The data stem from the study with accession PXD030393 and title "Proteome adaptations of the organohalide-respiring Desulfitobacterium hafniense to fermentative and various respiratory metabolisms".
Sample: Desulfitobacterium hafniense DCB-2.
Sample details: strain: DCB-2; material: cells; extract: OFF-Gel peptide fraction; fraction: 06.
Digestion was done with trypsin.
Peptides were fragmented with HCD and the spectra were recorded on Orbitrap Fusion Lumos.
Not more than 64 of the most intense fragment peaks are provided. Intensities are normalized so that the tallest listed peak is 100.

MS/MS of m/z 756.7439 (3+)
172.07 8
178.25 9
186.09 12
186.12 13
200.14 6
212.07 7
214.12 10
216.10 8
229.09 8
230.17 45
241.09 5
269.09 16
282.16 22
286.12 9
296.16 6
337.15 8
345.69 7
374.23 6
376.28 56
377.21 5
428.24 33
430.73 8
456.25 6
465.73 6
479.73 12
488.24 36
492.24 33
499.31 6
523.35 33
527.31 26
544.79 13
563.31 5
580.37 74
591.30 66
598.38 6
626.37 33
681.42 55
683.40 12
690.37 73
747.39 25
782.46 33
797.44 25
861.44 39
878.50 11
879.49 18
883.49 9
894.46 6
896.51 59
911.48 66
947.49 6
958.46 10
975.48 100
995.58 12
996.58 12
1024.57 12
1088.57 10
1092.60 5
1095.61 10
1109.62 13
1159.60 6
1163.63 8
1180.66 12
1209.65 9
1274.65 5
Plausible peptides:
1. [+229.1629]-M[+15.9949]DVVGNNIANVNTTGFK[+229.1629] | 99%
Mods: a TMT 6/10/11-plex tag on the N-terminus, oxidation on M1 and a TMT 6/10/11-plex tag on K17 | Molecular formula: C92[13C]8H164N24[15N]2O31S | Monoisotopic mass: 2267.1986 Da | Precursor error: +5.0 ppm | Bonds covered: 16 of 16 | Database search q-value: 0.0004 | Source protein: Flagellar hook protein FlgE (Dhaf_4124, B8FTP1) | Measured neutral mass: 2267.210 Da
Peak assignments: 172.07: internal GN; 186.09: internal AN; 186.12: internal NV-CO; 214.12: internal NV; 216.10: internal NT; 229.09: internal NN; 230.17: whole tag; 286.12: internal GNN; 376.28: y_1; 377.21: b_1; 428.24: b_2-CH4SO; 492.24: b_2; 523.35: y_2; 527.31: b_3-CH4SO; 563.31: a_3; 580.37: y_3; 591.30: b_3; 626.37: b_4-CH4SO; 681.42: y_4; 683.40: b_5-CH4SO; 690.37: b_4; 747.39: b_5; 782.46: y_5; 797.44: b_6-CH4SO; 861.44: b_6; 878.50: y_6-H2O; 879.49: y_6-NH3; 896.51: y_6; 911.48: b_7-CH4SO; 947.49: a_7; 958.46: b_7-NH3; 975.48: b_7; 995.58: y_7; 996.58: y_7 M+1; 1024.57: b_8-CH4SO; 1088.57: b_8; 1092.60: y_8-NH3; 1095.61: b_9-CH4SO; 1109.62: y_8; 1159.60: b_9; 1163.63: y_9-NH3; 1180.66: y_9; 1209.65: b_10-CH4SO